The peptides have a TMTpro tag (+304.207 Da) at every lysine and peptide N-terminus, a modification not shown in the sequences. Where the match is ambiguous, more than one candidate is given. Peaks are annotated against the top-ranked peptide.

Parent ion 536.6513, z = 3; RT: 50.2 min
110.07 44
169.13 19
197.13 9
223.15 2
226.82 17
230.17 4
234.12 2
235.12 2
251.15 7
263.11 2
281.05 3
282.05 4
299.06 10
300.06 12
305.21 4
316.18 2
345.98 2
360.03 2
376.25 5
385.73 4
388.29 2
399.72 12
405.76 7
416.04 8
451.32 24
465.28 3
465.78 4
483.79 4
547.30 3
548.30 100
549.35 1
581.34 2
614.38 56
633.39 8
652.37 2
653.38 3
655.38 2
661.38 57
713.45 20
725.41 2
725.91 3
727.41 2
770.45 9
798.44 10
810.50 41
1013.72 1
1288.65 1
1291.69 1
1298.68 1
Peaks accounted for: 110.07 immonium H; 169.13 int(PV-28); 197.13 int(PV); 223.15 int(IH-28); 235.12 int(HP); 251.15 int(IH); 305.21 intact tag; 376.25 b1; 399.72 b5^2+; 405.76 y4^2+; 451.32 y1; 548.30 b3; 614.38 y2; 633.39 a4; 661.38 b4; 713.45 y3; 770.45 a5; 798.44 b5; 810.50 y4
Proposed peptide: AGDIHPVYK
Match confidence: 99%
Modified residues: only the fixed ones | Theoretical neutral mass: 1606.9328 Da | Precursor error: -0.5 ppm | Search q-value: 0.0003 | Order not shown by the fragments: G2-D3

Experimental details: Digestion protease: trypsin. Data were collected on Orbitrap Fusion Lumos.